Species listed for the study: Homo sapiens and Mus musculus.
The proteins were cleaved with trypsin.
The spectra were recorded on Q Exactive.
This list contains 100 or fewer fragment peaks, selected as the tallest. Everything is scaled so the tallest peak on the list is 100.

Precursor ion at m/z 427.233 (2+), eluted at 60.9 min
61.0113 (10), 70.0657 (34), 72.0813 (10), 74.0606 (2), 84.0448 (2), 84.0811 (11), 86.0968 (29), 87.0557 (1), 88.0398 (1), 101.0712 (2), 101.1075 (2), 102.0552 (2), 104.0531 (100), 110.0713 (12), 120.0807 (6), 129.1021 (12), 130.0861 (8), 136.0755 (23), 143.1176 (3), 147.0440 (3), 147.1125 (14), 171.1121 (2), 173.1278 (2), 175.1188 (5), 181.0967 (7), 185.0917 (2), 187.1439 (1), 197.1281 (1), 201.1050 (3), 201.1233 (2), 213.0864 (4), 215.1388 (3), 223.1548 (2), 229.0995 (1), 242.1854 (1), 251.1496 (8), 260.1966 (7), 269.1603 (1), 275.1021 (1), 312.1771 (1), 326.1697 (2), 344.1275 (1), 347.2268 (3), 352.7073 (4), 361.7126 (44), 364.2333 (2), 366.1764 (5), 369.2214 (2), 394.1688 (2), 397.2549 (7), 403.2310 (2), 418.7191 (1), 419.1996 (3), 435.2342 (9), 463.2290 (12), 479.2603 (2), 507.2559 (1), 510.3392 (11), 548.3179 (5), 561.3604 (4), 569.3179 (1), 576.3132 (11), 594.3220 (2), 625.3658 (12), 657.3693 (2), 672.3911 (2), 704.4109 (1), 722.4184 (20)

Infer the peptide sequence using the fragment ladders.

A precursor at m/z 427.233 with charge 2+ means a neutral mass of 852.451 Da.

y series from the C-terminal end, starting value H2O + H+ (19.018):
y1 147.1125: +128.0947 = K
y2 260.1966: +113.0841 = L/I
y3 397.2549: +137.0583 = H
y4 510.3392: +113.0843 = L/I
y5 625.3658: +115.0266 = D
y6 722.4184: +97.0526 = P
Delta (MH+ - last y): 131.04 = M

Start at 1.007 (a proton) and follow the b series from the N-terminus:
b2 229.0995: +228.0922 = a gap, perhaps D + L/I, or E + V, or M + P, or N + N
b3 344.1275: +115.0280 = D

Peptide matched to the spectrum: MPDLHLK, computed mass 852.453 Da. Telling L from I takes more than these masses.

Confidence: almost certain
Peak annotations: [(147.1125, "y1"), (260.1966, "y2"), (397.2549, "y3"), (510.3392, "y4"), (625.3658, "y5"), (722.4184, "y6"), (361.7126, "y6++"), (229.0995, "b2"), (344.1275, "b3"), (129.1021, "y1-H2O"), (130.0861, "y1-NH3"), (242.1854, "y2-H2O"), (704.4109, "y6-H2O"), (352.7073, "y6-H2O++"), (201.1050, "a2"), (418.7191, "precursor-NH3++"), (185.0917, "internal PD-CO"), (213.0864, "internal PD"), (223.1548, "internal LH-CO"), (251.1496, "internal LH"), (326.1697, "internal PDL"), (364.2333, "internal LHL"), (366.1764, "internal DLH"), (463.2290, "internal PDLH"), (479.2603, "internal DLHL"), (576.3132, "internal PDLHL"), (70.0657, "Imm-P"), (84.0811, "Imm-K-NH3"), (86.0968, "Imm-L/I"), (88.0398, "Imm-D"), (101.1075, "Imm-K"), (104.0531, "Imm-M"), (110.0713, "Imm-H")]